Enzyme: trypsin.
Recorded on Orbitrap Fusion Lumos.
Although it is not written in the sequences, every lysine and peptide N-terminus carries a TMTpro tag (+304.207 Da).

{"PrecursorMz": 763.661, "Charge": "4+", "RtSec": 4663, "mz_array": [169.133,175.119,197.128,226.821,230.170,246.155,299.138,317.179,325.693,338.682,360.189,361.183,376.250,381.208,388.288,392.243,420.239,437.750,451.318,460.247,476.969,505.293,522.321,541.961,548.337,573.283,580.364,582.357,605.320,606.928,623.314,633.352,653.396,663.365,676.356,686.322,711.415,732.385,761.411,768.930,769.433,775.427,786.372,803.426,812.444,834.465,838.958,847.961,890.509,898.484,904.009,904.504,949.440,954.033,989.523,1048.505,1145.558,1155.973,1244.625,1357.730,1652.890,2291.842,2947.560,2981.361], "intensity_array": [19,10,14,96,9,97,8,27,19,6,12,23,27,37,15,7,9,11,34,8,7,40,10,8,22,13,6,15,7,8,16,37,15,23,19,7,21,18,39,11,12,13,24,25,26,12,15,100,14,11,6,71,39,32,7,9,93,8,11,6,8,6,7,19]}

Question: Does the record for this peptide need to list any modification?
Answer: Yes. What should be reported: deamidation on N19.

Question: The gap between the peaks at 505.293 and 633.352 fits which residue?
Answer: Gap: 128.059 | Match: glutamine (Q) | Residue mass: 128.059

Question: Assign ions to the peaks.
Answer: y1 +R at 175.119, y2 +A at 246.155, y3 +N[+0.9840] at 361.183, y4 +V at 460.247, y5 +Y at 623.314, y6 +Y at 786.372, y7 +Y at 949.440, y8 +V at 1048.505, y9 +P at 1145.558, y9++ at 573.283, y10 +V at 1244.625, b1 +A at 376.250, b2 +E at 505.293, b3 +Q at 633.352, b4 +Q at 761.411, b6 +LD at 989.523, b7++ +K at 711.415, b8++ +D at 768.930, b9++ +S at 812.444, b10++ +A at 847.961, b11++ +I at 904.504, b12++ +V at 954.033, b10-H2O++ at 838.958, internal VP-CO at 169.133, internal VP at 197.128, internal PVY at 360.189, internal DK at 548.337, internal DKD at 663.365, b8++ isotope at 769.433

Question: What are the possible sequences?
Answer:
1. AEQQLDKDSAIVPVYYYVN[+0.9840]AR - firm, 99%